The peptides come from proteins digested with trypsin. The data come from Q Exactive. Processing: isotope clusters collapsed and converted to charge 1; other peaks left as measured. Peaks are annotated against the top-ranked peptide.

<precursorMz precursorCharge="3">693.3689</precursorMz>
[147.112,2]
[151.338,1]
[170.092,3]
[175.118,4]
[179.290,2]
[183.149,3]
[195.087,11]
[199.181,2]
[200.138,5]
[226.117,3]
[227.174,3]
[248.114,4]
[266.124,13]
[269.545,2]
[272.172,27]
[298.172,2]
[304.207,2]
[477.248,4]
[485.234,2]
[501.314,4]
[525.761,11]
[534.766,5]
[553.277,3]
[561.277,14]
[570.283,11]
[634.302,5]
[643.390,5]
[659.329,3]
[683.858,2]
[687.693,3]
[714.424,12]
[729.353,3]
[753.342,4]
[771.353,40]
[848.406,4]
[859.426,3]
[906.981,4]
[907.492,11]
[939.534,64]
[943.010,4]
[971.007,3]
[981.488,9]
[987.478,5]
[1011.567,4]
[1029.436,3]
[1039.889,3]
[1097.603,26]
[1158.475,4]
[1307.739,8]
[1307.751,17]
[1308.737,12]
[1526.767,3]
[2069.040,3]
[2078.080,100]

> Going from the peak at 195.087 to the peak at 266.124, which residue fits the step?
Difference 71.037, in line with alanine (A) (residue mass 71.037).

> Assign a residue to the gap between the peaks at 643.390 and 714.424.
Taking the difference yields 71.034, in agreement with alanine (A), residue mass 71.037.

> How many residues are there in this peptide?
It has 22 residues.

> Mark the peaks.
175.118 = y1+ +R, 501.314 = y5+, 643.390 = y7+ +AA, 714.424 = y8+ +A, 939.534 = y10+ +PQ, 1097.603 = y12+ +SA, 1307.739 = y14+ +PI, 906.981 = y19++, 971.007 = y21++ +GA, 195.087 = b2+ +HG, 266.124 = b3+ +A, 771.353 = b8+, 981.488 = b10+ +PI, 534.766 = b11++ +S, 570.283 = b12++ +A, 248.114 = b3-H2O+, 753.342 = b8-H2O+, 525.761 = b11-H2O++, 561.277 = b12-H2O++, 687.693 = precursor-NH3+++, 2078.080 = precursor+, 226.117 = int. PQ

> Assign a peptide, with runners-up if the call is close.
1. HGAPSPSHPISAPQAAAAAALR - 99%

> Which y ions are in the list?
y1, y5, y7, y8, y10, y12, y14, y19 and y21.

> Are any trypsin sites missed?
The peptide contains none.

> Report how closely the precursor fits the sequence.
The error is +1.5 ppm, given a calculated m/z of 693.3678.